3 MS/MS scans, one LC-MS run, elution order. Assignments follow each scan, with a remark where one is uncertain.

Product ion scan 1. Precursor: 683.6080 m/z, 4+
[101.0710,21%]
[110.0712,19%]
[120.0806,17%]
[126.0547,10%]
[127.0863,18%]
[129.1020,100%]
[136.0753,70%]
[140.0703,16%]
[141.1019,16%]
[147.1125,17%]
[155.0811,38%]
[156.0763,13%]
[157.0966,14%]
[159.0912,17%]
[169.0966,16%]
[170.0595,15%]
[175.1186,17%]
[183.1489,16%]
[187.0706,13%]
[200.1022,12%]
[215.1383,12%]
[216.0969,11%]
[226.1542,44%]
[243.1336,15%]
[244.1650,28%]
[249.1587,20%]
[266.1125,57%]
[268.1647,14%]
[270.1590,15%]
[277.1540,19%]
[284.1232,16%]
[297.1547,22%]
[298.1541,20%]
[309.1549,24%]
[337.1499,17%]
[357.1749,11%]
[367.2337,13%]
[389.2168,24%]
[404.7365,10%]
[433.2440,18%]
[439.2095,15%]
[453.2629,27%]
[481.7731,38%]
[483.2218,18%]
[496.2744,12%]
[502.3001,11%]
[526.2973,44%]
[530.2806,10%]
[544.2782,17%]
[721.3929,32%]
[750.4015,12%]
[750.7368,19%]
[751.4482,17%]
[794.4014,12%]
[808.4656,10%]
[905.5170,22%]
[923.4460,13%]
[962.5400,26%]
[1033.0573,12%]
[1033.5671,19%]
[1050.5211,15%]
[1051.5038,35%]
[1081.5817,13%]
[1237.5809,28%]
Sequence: EGPAQSPGEDARPGPPLLGPGPKPGAGPK (fairly confident, 90%)
Neutral mass: 2730.403 Da
Order not fixed by the main ion series: E1-G2, A4-Q5, G8-L18, P22-K23, P24-G27
Peak identities:
147.1125: y1
244.1650: y2
526.2973: y6
751.4482: y8
808.4656: y9
404.7365: y9^2
270.1590: y9^3
905.5170: y10
453.2629: y10^2
962.5400: y11
481.7731: y11^2
1033.0573: y22^2
1081.5817: y23^2
721.3929: y23^3
750.4015: y24^3
187.0706: b2
284.1232: b3
483.2218: b5
129.1020: y1-H2O
226.1542: y2-H2O
266.1125: b3-H2O
337.1499: b4-H2O
268.1647: int. LGP
297.1547: int. PAQ
309.1549: int. GPGP
101.0710: Imm-Q
750.7368: y24^3 iso1
1033.5671: y22^2 iso1
Apparently also in the isolation window: KWQEEVEVYR (2+), giving y1 175.1186, y6 794.4014, y7 923.4460, y8 1051.5038, y9 1237.5809

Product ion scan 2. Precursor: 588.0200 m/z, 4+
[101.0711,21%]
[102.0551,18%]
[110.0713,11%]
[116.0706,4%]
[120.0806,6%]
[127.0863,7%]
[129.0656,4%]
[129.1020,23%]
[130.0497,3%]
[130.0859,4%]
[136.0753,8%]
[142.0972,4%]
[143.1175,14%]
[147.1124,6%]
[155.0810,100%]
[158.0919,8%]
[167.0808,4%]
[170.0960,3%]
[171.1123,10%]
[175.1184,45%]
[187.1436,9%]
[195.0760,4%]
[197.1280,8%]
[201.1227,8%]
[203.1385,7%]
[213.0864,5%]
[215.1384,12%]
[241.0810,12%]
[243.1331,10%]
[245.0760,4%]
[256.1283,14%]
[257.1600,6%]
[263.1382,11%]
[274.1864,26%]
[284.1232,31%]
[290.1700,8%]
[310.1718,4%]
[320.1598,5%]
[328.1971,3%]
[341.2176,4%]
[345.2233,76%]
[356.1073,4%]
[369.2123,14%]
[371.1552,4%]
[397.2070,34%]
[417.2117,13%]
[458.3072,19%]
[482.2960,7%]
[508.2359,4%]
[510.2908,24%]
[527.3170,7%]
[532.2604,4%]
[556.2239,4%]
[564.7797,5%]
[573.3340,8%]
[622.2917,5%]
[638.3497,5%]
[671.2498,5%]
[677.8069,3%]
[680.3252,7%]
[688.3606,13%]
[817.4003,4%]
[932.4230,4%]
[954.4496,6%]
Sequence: no confident match
Neutral mass: 2348.051 Da

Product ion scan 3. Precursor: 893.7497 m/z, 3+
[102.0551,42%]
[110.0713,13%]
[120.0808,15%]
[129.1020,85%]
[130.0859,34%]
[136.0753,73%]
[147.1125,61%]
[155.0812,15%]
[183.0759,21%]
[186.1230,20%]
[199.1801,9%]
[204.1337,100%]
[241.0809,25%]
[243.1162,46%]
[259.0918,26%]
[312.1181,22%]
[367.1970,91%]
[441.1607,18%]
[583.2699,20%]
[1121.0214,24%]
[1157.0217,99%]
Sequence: unidentified
Neutral mass: 2678.227 Da

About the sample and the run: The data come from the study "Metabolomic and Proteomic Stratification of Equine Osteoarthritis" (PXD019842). Sample: Equus caballus. Recorded for this sample: material: synovial fluid; extract: ProteoMiner depleted. The protease here was trypsin. The measurements were made on Q Exactive.